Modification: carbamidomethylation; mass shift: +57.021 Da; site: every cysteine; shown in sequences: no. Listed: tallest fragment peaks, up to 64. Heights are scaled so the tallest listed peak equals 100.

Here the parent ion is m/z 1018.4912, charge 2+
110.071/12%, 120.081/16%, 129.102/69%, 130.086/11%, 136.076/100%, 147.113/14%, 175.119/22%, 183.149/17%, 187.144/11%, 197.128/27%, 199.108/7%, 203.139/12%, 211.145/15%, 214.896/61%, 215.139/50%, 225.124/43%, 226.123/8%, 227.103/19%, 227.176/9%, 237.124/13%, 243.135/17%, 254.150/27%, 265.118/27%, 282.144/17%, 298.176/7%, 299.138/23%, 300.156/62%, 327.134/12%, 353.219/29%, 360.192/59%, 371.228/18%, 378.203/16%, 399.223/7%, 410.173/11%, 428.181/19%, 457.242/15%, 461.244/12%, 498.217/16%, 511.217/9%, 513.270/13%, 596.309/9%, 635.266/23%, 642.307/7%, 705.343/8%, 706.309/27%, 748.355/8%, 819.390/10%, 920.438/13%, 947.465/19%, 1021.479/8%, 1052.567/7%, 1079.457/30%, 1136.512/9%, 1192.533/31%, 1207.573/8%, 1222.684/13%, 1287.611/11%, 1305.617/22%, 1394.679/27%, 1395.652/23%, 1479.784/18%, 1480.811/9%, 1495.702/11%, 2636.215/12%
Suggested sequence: LTYYTPEYETKDTDILA (75%)
Neutral mass: 2034.968 Da
Peak assignments: 203.14 = y2, 1394.68 = y12, 1495.70 = y13, 748.36 = y13++, 215.14 = b2, 378.20 = b3, 642.31 = b5, 197.13 = b2-H2O, 360.19 = b3-H2O, 187.14 = a2, 410.17 = TYY-H2O internal, 428.18 = TYY internal, 136.08 = immonium Y

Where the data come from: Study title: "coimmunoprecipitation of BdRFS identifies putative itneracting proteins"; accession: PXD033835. The specimen is from Brachypodium distachyon. Recorded for this sample: material: leaf; health: healthy; extract: co-immunoprecipitation eluate, in-gel trypsin digest. Enzymatic digestion was performed using trypsin. Acquired on Q Exactive HF. The peak lists were processed by MaxQuant, which moves fragments of known charge to their 1+ m/z.